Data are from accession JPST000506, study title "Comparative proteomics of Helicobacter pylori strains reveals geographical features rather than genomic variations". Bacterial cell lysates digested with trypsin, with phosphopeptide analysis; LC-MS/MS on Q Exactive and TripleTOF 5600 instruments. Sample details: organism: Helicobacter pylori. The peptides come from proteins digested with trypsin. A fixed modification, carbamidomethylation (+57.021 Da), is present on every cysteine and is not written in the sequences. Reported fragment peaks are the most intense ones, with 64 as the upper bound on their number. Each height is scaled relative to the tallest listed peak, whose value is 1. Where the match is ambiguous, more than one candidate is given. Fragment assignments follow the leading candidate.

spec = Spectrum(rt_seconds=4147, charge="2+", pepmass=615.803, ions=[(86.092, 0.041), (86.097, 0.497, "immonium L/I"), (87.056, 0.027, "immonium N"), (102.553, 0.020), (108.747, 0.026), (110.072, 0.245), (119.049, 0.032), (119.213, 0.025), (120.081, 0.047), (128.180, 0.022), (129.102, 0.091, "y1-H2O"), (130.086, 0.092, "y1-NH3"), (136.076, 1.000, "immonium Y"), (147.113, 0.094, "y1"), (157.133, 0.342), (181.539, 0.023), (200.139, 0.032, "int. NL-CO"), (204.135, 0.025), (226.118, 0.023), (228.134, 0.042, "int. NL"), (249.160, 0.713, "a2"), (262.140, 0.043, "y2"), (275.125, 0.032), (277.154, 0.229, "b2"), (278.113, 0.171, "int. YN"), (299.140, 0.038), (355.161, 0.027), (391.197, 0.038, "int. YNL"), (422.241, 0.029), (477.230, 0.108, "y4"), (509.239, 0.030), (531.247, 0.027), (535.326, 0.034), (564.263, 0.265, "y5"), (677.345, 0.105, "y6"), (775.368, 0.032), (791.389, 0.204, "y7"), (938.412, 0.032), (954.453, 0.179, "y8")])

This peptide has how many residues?
10 residues long.

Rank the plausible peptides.
LYYNLSSQDK (near certain, 99%)